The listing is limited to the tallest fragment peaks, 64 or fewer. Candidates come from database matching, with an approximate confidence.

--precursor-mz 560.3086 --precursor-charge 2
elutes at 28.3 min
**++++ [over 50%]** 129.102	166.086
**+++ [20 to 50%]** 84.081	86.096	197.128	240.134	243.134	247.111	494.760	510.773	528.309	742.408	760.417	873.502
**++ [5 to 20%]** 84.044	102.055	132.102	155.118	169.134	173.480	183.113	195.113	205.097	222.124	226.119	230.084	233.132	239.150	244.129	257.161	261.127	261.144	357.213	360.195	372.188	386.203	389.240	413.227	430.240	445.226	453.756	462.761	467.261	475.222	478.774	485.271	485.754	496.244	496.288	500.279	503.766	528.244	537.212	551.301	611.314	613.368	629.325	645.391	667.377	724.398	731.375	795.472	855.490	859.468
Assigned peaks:
- 132.102: y1+
- 261.144: y2+
- 389.240: y3+
- 645.391: y5+
- 760.417: y6+
- 873.502: y7+
- 510.773: y8++
- 247.111: b2+
- 360.195: b3+
- 475.222: b4+
- 731.375: b6+
- 859.468: b7+
- 430.240: b7++
- 494.760: b8++
- 243.134: y2-H2O+
- 742.408: y6-H2O+
- 855.490: y7-H2O+
- 478.774: y8-CH4SO++
- 183.113: b2-CH4SO+
- 667.377: b6-CH4SO+
- 795.472: b7-CH4SO+
- 485.754: b8-H2O++
- 528.309: p-CH4SO++
- 551.301: p-H2O++
- 357.213: internal LDK
- 372.188: internal DKQ
- 386.203: internal QKE
- 485.271: internal LDKQ
- 500.279: internal DKQK
- 84.044: imm. E-H2O
- 84.081: imm. K-NH3
- 86.096: imm. L/I
- 102.055: imm. E
Suggested sequence: VM[Oxidation]LDKQKEL (99%)
Molecular formula: C48H86N12O16S | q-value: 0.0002 | Protein match: Signal transducer and activator of transcription 1-alpha/beta (STAT1, P42224) | Taxon: Homo sapiens | Measured neutral mass: 1118.603 Da

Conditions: The sample was prepared from Homo sapiens. Sample details: run type: fraction series; strain: SK-N-MC expressing HLA-A*02:01; material: cells; health: Ewing sarcoma; treatment: interferon gamma; dose: 100 IU/mL; time: 24 h; extract: HLA class I peptides (bb7.2 immunoprecipitation); fraction: 9. No protease digestion was performed before the peptides were measured. Fragmentation by HCD; spectra measured on Orbitrap Fusion.